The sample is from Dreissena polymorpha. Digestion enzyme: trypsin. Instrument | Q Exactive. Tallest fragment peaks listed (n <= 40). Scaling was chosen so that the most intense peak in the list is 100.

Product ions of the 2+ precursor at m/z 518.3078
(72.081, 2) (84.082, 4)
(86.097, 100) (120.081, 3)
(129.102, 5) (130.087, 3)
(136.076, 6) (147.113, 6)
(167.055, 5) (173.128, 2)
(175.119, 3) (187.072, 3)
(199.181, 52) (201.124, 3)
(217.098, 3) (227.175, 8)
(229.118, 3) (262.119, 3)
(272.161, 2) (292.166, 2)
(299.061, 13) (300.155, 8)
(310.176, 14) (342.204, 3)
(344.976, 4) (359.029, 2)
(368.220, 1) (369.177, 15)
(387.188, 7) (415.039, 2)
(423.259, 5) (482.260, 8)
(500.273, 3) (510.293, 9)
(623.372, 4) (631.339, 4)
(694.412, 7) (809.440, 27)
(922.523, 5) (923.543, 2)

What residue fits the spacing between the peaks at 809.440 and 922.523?
Taking the difference yields 113.083, in agreement with leucine or isoleucine (L/I), residue mass 113.084.

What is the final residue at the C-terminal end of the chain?
Lysine (K)

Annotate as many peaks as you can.
72.08 Imm-V; 84.08 Imm-K-NH3; 86.10 Imm-L/I; 120.08 Imm-F; 129.10 y1-H2O; 130.09 y1-NH3; 147.11 y1; 199.18 a2; 201.12 internal LD-CO; 227.18 b2; 229.12 internal LD; 342.20 b3; 423.26 b4-H2O; 694.41 y6; 809.44 y7; 922.52 y8

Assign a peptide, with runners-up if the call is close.
LLDVFSTIK (95%)

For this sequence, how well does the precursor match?
Compared with the calculated m/z (518.3079), the error amounts to -0.1 ppm.